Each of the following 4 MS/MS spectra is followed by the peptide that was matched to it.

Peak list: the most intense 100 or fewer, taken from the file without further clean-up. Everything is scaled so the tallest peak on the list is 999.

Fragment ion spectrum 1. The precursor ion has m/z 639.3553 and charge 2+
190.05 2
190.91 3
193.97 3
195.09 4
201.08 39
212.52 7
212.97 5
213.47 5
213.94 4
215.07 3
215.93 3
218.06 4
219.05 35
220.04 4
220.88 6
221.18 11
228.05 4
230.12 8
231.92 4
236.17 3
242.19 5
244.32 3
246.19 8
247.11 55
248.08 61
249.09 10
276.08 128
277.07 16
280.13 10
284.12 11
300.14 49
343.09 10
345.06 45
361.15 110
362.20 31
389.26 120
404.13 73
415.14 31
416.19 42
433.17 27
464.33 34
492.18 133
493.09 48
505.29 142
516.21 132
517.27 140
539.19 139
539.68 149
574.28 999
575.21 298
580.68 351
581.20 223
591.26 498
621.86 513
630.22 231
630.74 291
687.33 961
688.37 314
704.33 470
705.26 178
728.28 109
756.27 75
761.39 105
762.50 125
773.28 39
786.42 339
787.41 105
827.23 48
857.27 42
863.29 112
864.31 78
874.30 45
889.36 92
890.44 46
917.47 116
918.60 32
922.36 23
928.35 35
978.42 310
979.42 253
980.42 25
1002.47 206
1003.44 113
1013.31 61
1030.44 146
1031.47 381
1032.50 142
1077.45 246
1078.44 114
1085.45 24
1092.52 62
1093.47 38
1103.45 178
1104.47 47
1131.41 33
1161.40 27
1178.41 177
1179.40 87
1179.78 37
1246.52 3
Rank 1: FVNMVLGQITR (confidence 0.99)
Ion assignments: 276.08 = y2, 389.26 = y3, 517.27 = y4, 574.28 = y5, 687.33 = y6, 786.42 = y7, 917.47 = y8, 1031.47 = y9, 516.21 = y9²⁺, 247.11 = b2, 361.15 = b3, 492.18 = b4, 591.26 = b5, 704.33 = b6, 761.39 = b7, 889.36 = b8, 1002.47 = b9, 1103.45 = b10, 1085.45 = b10-H2O, 219.05 = a2, 630.22 = p-H2O²⁺, 362.20 = b3 M+1, 493.09 = b4 M+1, 575.21 = y5 M+1, 688.37 = y6 M+1, 705.26 = b6 M+1, 787.41 = y7 M+1, 890.44 = b8 M+1, 918.60 = y8 M+1, 1003.44 = b9 M+1, 1032.50 = y9 M+1, 1104.47 = b10 M+1

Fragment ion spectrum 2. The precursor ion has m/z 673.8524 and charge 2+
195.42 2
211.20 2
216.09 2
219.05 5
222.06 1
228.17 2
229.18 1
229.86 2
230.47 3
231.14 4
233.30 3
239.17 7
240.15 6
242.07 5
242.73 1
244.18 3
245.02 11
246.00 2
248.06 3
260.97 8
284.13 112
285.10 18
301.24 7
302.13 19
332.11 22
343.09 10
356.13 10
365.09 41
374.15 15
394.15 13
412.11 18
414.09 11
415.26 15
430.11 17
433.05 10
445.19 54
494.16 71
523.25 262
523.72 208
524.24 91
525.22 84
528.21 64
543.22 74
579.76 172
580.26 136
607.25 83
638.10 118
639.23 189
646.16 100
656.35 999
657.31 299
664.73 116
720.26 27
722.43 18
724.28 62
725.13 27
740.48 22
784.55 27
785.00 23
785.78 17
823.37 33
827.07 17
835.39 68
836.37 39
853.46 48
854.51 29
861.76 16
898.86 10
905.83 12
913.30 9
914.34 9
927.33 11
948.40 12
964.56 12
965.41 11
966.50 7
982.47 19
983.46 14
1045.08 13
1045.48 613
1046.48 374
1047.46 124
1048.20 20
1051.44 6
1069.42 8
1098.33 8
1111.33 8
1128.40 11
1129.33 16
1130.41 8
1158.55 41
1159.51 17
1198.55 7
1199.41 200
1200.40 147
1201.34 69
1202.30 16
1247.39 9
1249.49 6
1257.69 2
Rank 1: STLPIDLLESCR (confidence 0.90)
Ion assignments: 365.09 = y3, 494.16 = y4, 607.25 = y5, 720.26 = y6, 1045.48 = y9, 523.25 = y9²⁺, 1158.55 = y10, 579.76 = y10²⁺, 740.48 = b7, 853.46 = b8, 284.13 = b3-H2O, 664.73 = p-H2O²⁺, 854.51 = b8 M+1, 1046.48 = y9 M+1, 1159.51 = y10 M+1

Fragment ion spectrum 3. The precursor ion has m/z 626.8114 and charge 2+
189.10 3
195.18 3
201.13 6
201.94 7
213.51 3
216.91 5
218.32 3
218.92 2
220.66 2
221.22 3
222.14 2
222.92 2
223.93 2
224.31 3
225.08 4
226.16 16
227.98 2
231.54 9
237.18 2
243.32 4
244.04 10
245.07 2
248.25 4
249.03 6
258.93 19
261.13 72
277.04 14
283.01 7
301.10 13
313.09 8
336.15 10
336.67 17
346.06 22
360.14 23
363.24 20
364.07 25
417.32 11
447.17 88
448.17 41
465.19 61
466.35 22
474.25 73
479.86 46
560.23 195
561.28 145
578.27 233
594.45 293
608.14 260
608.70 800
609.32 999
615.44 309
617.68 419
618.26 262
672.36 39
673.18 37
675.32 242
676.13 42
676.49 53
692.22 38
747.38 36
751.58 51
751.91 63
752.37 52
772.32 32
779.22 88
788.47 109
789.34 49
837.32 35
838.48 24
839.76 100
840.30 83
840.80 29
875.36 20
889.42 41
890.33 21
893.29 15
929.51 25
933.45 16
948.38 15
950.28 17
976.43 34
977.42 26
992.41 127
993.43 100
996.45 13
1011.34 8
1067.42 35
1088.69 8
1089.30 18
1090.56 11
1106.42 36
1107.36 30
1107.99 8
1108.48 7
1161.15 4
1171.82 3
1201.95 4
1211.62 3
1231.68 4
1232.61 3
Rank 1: [Acetyl]-SFSTINSNVNK (confidence 0.99)
Ion assignments: 261.13 = y2, 360.14 = y3, 474.25 = y4, 561.28 = y5, 675.32 = y6, 788.47 = y7, 889.42 = y8, 976.43 = y9, 364.07 = b3, 465.19 = b4, 578.27 = b5, 692.22 = b6, 779.22 = b7, 992.41 = b9, 1106.42 = b10, 346.06 = b3-H2O, 447.17 = b4-H2O, 560.23 = b5-H2O, 617.68 = p-H2O²⁺, 466.35 = b4 M+1, 676.13 = y6 M+1, 789.34 = y7 M+1, 890.33 = y8 M+1, 977.42 = y9 M+1, 993.43 = b9 M+1, 1107.36 = b10 M+1

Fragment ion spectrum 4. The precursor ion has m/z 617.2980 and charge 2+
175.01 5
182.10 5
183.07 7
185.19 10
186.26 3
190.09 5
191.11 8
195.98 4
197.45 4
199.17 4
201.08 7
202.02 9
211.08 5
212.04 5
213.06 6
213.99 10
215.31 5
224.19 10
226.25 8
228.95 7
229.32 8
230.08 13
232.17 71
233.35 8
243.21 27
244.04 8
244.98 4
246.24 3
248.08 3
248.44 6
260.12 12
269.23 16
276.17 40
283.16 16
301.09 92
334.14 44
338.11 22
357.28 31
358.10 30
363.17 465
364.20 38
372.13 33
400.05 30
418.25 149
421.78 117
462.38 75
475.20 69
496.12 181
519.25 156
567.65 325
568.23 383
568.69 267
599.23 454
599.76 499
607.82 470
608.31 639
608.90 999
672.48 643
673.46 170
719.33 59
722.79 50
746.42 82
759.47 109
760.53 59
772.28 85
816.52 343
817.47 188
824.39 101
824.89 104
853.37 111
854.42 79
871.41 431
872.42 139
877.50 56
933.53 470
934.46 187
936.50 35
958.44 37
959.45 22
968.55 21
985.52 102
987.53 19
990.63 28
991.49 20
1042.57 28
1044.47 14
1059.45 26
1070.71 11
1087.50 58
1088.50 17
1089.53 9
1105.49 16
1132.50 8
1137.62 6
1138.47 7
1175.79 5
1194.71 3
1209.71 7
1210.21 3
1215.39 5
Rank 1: SSSTVHM[Oxidation]ELAR (confidence 0.90)
Ion assignments: 772.28 = y6, 871.41 = y7, 363.17 = b4, 462.38 = b5, 599.23 = b6, 746.42 = b7, 853.37 = y7-H2O, 1042.57 = y9-NH3, 608.31 = p-H2O²⁺, 364.20 = b4 M+1, 872.42 = y7 M+1

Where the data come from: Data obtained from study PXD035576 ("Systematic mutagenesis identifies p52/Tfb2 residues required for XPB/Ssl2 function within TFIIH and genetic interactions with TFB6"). The sample was obtained from Saccharomyces cerevisiae. Peptides were generated by digestion with trypsin. Measurements were performed with Orbitrap Eclipse as the instrument. Low-resolution MS/MS; allow 0.5 m/z on fragment masses.